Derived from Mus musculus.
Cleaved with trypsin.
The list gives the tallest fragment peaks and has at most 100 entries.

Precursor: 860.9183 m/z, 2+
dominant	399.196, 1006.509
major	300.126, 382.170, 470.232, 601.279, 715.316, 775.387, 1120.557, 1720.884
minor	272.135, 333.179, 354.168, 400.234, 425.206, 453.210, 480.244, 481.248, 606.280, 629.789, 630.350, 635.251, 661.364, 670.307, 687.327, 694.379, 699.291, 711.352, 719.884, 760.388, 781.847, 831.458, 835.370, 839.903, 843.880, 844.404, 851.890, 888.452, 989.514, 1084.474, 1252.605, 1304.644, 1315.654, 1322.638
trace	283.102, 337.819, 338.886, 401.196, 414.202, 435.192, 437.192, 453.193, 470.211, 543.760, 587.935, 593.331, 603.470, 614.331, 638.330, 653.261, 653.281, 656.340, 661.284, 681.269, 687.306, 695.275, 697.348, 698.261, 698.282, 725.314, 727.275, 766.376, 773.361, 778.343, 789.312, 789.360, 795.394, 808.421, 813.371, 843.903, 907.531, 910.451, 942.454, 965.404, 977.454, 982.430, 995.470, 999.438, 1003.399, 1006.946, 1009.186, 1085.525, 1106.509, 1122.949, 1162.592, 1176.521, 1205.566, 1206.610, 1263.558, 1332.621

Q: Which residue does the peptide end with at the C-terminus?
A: Lysine (K).

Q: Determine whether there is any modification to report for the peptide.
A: Yes. To be listed: carbamidomethylation on the N-terminus.

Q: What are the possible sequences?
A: [Carbamidomethyl]-NQVAMNPTNTIFDAK
P(correct): 0.85

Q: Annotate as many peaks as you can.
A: a2 = 272.14 | b2-NH3 = 283.10 | b2 = 300.13 | y3 = 333.18 | b3-NH3 = 382.17 | b3 = 399.20 | b4-NH3 = 453.21 | b4 = 470.23 | y4 = 480.24 | y5 = 593.33 | b5 = 601.28 | a6 = 687.33 | y6 = 694.38 | b6-NH3 = 698.28 | y13^2 = 711.35 | b6 = 715.32 | y14-H2O^2 = 766.38 | y14^2 = 775.39 | y7 = 808.42 | y9 = 1006.51 | y10 = 1120.56 | y12-H2O = 1304.64 | y12 = 1322.64

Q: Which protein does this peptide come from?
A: Heat shock-related 70 kDa protein 2 (Hspa2, P17156), residues 58 to 72 (shared; other genes: 1).